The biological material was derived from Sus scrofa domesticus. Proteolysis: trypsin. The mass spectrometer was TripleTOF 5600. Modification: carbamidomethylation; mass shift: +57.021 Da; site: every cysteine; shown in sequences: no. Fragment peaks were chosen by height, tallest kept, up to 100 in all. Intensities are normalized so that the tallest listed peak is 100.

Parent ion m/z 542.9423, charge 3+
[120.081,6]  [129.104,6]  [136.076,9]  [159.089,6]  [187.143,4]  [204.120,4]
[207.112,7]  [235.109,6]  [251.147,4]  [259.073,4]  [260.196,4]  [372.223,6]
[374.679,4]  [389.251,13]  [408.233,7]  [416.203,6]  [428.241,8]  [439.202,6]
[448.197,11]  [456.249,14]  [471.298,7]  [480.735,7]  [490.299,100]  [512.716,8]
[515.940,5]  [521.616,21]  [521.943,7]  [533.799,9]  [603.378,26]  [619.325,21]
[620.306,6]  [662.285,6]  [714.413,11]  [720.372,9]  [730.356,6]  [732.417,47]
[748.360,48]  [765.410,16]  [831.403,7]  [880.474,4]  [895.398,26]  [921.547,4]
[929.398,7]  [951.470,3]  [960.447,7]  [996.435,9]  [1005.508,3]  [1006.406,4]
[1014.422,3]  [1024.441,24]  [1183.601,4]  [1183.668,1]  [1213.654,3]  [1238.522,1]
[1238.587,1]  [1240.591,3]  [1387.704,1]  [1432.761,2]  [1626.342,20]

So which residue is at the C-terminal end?
Arginine (R).

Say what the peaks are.
136.076 = imm Y | 372.223 = y3-NH3+ | 374.679 = b6++ | 389.251 = y3+ | 439.202 = b7-H2O++ | 448.197 = b7++ | 456.249 = b4+ | 490.299 = y4+ | 512.716 = b8++ | 603.378 = y5+ | 619.325 = b5+ | 714.413 = y6-H2O+ | 730.356 = b6-H2O+ | 732.417 = y6+ | 748.360 = b6+ | 831.403 = b7-CH4SO+ | 895.398 = b7+ | 1024.441 = b8+ | 1238.587 = b10+

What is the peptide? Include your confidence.
1) IRGEYEM(+15.99)EITTLR	99%

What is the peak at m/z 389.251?
The peak at m/z 389.251 is the ion y3+, which here means the last 3 residues (TLR), charge 1+.

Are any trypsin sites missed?
1, on the C-terminal side of R2.